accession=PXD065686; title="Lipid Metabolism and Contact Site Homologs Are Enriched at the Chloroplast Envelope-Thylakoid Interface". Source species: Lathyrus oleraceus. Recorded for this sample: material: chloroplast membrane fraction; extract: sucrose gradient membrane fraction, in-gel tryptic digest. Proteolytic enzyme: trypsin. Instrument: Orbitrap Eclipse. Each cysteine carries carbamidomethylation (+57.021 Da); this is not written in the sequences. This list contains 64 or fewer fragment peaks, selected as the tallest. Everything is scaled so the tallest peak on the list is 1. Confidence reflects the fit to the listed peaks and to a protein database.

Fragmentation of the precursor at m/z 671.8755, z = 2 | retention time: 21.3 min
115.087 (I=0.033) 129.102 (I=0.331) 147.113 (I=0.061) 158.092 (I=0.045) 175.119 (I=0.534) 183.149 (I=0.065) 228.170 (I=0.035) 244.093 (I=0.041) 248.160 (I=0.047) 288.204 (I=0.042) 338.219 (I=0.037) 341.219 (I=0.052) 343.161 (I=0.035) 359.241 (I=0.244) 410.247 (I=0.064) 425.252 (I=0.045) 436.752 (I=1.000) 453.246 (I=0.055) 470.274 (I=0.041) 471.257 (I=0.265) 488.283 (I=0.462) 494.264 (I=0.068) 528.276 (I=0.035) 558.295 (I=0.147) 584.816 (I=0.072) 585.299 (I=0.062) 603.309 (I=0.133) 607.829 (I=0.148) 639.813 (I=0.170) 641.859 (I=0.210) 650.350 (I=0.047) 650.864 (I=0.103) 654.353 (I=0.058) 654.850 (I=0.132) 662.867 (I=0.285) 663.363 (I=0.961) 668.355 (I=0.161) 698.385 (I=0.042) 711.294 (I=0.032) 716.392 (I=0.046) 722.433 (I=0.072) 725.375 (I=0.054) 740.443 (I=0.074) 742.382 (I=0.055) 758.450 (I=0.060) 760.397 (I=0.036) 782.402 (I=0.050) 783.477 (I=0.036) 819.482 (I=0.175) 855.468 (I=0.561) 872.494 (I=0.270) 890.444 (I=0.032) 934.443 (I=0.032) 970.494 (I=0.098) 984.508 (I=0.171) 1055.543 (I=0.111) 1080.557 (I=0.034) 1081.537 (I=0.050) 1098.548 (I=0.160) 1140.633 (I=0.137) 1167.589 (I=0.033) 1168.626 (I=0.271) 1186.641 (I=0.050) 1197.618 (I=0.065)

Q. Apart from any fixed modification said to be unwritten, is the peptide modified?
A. The answer is no.

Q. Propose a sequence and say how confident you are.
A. KVQDIRDEALR
Estimated confidence: 99%
Alternatives: none found

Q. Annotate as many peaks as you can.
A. y1 175.119 | y2 288.204 | y3 359.241 | y4 488.283 | y5 603.309 | y7 872.494 | y7++ 436.752 | y8++ 494.264 | y9++ 558.295 | y10++ 607.829 | b2 228.170 | b4 471.257 | b6 740.443 | b7 855.468 | b8 984.508 | b9 1055.543 | b9++ 528.276 | b10 1168.626 | b10++ 584.816 | y1-NH3 158.092 | y4-H2O 470.274 | y5-H2O 585.299 | y6-NH3 742.382 | y8-NH3 970.494 | y9-NH3 1098.548 | y10-NH3 1197.618 | b3-H2O 338.219 | b4-H2O 453.246 | b6-H2O 722.433 | a10 1140.633 | parent-H2O++ 662.867 | parent-NH3++ 663.363 | internal-QD 244.093 | internal-VQD 343.161

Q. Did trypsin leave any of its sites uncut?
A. Total missed: 2 (after K1 and R6).